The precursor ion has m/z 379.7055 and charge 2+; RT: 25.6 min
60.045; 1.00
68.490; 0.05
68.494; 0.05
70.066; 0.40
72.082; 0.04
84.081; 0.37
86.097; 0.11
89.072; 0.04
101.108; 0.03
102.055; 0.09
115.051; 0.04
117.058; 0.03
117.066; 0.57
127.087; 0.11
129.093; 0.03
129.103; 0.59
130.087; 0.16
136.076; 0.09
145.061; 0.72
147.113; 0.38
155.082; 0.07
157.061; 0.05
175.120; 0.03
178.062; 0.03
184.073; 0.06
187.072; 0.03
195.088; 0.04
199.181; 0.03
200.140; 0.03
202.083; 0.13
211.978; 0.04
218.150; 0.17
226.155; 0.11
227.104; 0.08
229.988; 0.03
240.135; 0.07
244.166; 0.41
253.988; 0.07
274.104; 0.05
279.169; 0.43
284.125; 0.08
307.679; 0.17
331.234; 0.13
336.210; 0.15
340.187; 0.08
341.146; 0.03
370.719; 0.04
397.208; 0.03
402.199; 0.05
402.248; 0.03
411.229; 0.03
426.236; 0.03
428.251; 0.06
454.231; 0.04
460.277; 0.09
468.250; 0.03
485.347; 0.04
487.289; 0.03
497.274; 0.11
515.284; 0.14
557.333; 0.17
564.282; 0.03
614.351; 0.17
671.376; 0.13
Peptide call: SGGPELAK
Estimated confidence: 0.99
Close rivals: none close
Precursor mass error: -0.8 ppm; Share of listed intensity explained: 75%; Bond coverage: 7 of 7; Measured neutral mass: 757.396 Da
Assignments:
| m/z | ion |
|---|---|
| 60.045 | a1 |
| 145.061 | b2 |
| 129.103 | y1-H2O |
| 117.066 | a2 |
| 279.169 | y5++ |
| 70.066 | imm(P) |
| 147.113 | y1 |
| 84.081 | imm(K-NH3) |
| 557.333 | y5 |
| 614.351 | y6 |
| 218.150 | y2 |
| 307.679 | y6++ |
| 130.087 | y1-NH3 |
| 671.376 | y7 |
| 202.083 | b3 |
| 331.234 | y3 |
| 127.087 | internal GP-CO |
| 86.097 | imm(L/I) |
| 460.277 | y4 |
| 102.055 | imm(E) |
| 227.104 | internal PE |
| 284.125 | internal GPE |
| 340.187 | internal PEL |
| 155.082 | internal GP |
| 184.073 | b3-H2O |
| 115.051 | internal GG |
| 101.108 | imm(K) |
| 341.146 | internal GGPE |
| 200.140 | y2-H2O |
| 397.208 | internal GPEL |
Probable co-eluting peptide: SGEKIPK, 2+, precursor 379.72. Ions: y2 244.166, b3 274.104, b4 402.199, y4 485.347, b5 515.284

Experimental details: The sample was sourced from Staphylococcus aureus. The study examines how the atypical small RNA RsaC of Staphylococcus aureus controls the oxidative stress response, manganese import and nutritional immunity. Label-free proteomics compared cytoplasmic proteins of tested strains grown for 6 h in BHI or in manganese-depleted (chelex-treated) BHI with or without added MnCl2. The sample: material: cytoplasmic proteins; method: label-free nanoLC-MS/MS. Enzyme used for proteolysis: trypsin.